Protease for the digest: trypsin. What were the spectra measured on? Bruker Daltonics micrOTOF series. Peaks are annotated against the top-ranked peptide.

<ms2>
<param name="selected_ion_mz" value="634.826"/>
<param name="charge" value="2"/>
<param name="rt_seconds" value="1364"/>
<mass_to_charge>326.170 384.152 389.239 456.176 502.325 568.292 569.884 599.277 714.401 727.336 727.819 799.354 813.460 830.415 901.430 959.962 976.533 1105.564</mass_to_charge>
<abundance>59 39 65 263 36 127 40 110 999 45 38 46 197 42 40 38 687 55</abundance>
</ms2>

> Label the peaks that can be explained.
y3 +LEK at 389.239; y4 +I at 502.325; y6 +PD at 714.401; y7 +V at 813.460; y8 +Y at 976.533; y9 +E at 1105.564; b3 +YEY at 456.176; int PDI at 326.170; int PDILE at 568.292

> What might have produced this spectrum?
YEYVPDILEK - near certain

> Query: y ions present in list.
y3, y4, y6, y7, y8 and y9.